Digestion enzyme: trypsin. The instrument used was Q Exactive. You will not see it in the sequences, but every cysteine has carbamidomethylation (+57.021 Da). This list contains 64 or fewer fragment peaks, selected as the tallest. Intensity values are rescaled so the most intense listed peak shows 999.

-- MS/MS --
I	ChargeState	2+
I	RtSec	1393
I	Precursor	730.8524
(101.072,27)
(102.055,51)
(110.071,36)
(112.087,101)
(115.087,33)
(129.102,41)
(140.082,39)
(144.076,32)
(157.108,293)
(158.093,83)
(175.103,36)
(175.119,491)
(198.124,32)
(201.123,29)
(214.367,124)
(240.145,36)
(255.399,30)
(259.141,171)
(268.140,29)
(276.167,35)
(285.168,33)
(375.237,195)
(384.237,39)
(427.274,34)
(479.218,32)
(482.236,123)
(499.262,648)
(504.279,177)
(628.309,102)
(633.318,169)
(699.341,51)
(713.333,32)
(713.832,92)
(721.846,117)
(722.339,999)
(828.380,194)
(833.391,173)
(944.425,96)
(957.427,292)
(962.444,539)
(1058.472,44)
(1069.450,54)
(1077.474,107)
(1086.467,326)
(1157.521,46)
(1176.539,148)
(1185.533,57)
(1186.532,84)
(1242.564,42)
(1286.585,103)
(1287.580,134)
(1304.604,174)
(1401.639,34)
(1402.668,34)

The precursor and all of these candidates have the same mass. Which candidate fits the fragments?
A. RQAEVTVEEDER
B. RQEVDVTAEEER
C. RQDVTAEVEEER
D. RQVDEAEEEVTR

Answer: D

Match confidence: near certain
Ions assigned:
immonium Q: 101.072
immonium E: 102.055
immonium R-NH3: 112.087
y_1-H2O: 157.108
y_1-NH3: 158.093
y_1: 175.119
int(VT): 201.123
y_2-NH3: 259.141
b_2-NH3: 268.140
y_2: 276.167
b_2: 285.168
y_3: 375.237
b_3: 384.237
b_8++: 479.218
b_4-NH3: 482.236
b_4: 499.262
y_4: 504.279
b_5: 628.309
y_5: 633.318
b_6: 699.341
prec-H2O++: 721.846
prec-NH3++: 722.339
b_7: 828.380
y_7: 833.391
y_8-H2O: 944.425
b_8: 957.427
y_8: 962.444
a_9: 1058.472
b_9-NH3: 1069.450
y_9: 1077.474
b_9: 1086.467
y_10: 1176.539
b_10: 1185.533
b_10 isotope: 1186.532
b_11: 1286.585
y_11-NH3: 1287.580
y_11: 1304.604